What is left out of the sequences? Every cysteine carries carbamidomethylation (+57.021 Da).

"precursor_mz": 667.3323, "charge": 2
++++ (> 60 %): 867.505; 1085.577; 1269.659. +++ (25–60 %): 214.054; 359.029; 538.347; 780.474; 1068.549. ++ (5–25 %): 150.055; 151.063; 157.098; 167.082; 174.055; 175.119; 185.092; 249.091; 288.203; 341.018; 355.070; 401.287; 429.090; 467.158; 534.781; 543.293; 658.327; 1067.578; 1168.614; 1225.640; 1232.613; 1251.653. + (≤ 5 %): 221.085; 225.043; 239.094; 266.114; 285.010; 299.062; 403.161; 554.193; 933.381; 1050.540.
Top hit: TM(ox)W(diox)SLEHLLR
Estimated probability: 90%
PTMs: oxidation on M2 and dioxidation on W3; Elemental formula: C58H92N16O18S; Precursor error: +0.3 ppm; Bond coverage: 8 of 9; Source protein: UDP-glucuronosyltransferase (LOC113499669, A0A7E5W5U4); Protein positions: 448-457; Organism: Trichoplusia ni; Order not fixed by the main ion series: L5-E6
Peak annotations: 175.12 -> y1, 288.20 -> y2, 401.29 -> y3, 538.35 -> y4, 780.47 -> y6, 867.51 -> y7, 1085.58 -> y8, 543.29 -> y8^2+, 1232.61 -> y9, 249.09 -> b2, 467.16 -> b3, 554.19 -> b4, 933.38 -> b7, 1068.55 -> y8-17, 534.78 -> y8-17^2+, 1168.61 -> y9-64, 185.09 -> b2-64, 403.16 -> b3-64, 658.33 -> parent-18^2+

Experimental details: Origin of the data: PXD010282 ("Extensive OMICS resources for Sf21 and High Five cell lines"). Organisms in this study: Spodoptera frugiperda and Trichoplusia ni. Sample conditions: strain: High Five; material: cells; extract: tryptic peptides, high pH reversed-phase prefractionated; method: MaxQuant Andromeda peak list, HCD FTMS. Digestion was done with trypsin. Fragments with a clear isotope pattern were recalculated as singly charged ions.